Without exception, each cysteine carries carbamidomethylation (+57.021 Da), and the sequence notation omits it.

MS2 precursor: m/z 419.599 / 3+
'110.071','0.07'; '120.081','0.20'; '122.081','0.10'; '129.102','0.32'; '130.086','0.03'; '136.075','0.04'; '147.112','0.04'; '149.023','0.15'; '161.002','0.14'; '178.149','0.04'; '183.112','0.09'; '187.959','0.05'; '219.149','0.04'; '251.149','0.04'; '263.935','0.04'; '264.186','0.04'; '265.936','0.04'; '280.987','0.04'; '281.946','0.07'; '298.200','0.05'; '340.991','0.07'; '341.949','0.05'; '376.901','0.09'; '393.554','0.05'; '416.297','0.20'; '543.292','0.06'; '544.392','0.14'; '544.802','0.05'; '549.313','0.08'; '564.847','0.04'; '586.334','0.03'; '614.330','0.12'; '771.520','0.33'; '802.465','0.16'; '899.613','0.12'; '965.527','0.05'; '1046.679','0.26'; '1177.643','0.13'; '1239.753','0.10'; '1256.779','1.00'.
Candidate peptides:
* [Gln->pyro-Glu]-QVFKGAVKIRK (99%)
Mods: cyclisation to pyroglutamate on the N-terminus
Theoretical neutral mass: 1255.7765 Da
Matched intensity: 63%
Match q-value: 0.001
Protein match: Squalene synthase (FDFT1, P37268)
Taxon: Homo sapiens
Neutral mass: 1255.775 Da
Order not fixed by the main ion series: Q1-V2, I9-R10
Labelled peaks:
'110.071','0.07' n/a; '120.081','0.20' immonium F; '122.081','0.10' n/a; '129.102','0.32' y1-H2O; '130.086','0.03' y1-NH3; '136.075','0.04' n/a; '147.112','0.04' y1; '149.023','0.15' n/a; '161.002','0.14' n/a; '178.149','0.04' n/a; '183.112','0.09' a2; '187.959','0.05' n/a; '219.149','0.04' n/a; '251.149','0.04' n/a; '263.935','0.04' n/a; '264.186','0.04' y4-NH3²⁺; '265.936','0.04' n/a; '280.987','0.04' n/a; '281.946','0.07' n/a; '298.200','0.05' n/a; '340.991','0.07' n/a; '341.949','0.05' n/a; '376.901','0.09' n/a; '393.554','0.05' n/a; '416.297','0.20' y3; '543.292','0.06' b5; '544.392','0.14' y4; '544.802','0.05' n/a; '549.313','0.08' n/a; '564.847','0.04' n/a; '586.334','0.03' a6; '614.330','0.12' b6; '771.520','0.33' y7; '802.465','0.16' n/a; '899.613','0.12' y8; '965.527','0.05' n/a; '1046.679','0.26' y9; '1177.643','0.13' n/a; '1239.753','0.10' n/a; '1256.779','1.00' precursor.

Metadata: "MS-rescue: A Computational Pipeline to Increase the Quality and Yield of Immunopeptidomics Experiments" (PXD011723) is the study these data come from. Sample: Homo sapiens. Sample conditions: strain: Jurkat; material: cells; health: T-cell acute lymphoblastic leukemia; treatment: lysis with Triton X-100; dose: 0.113% (w/v); detergent concentration: high relative to critical micelle concentration; extract: HLA class I immunoprecipitation (W6/32); fraction: pooled even fractions. Prep note: protease digestion skipped. The measurements were made on Orbitrap Fusion Lumos.